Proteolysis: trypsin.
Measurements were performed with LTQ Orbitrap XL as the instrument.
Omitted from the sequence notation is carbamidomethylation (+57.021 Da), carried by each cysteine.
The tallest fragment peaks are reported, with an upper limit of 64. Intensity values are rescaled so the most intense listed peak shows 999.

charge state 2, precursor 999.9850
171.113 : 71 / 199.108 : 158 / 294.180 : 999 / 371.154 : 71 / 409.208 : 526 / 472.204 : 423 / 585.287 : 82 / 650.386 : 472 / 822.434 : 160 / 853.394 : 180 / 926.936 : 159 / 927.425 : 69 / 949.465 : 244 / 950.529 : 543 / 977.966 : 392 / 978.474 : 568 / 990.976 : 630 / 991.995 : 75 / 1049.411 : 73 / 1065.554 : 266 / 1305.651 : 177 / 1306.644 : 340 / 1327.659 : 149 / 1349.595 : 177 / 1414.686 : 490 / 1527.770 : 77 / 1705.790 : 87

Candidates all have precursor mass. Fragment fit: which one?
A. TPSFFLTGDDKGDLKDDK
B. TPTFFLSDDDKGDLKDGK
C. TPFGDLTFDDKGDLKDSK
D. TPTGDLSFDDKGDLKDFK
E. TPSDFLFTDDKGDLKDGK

D, sequence TPTGDLSFDDKGDLKDFK. The number of matched b and y ions is 3 for A, 3 for B, 3 for C, 17 for D and 3 for E.

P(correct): 99%
Explained peaks: 171.113 -> a2, 199.108 -> b2, 294.180 -> y2, 371.154 -> internal PTGD, 409.208 -> y3, 472.204 -> b5, 585.287 -> b6, 650.386 -> y5, 822.434 -> y7, 853.394 -> b16++, 926.936 -> b17++, 949.465 -> y17++, 950.529 -> y8, 990.976 -> prec-H2O++, 1065.554 -> y9, 1327.659 -> y11, 1349.595 -> b13, 1414.686 -> y12, 1527.770 -> y13, 1705.790 -> b16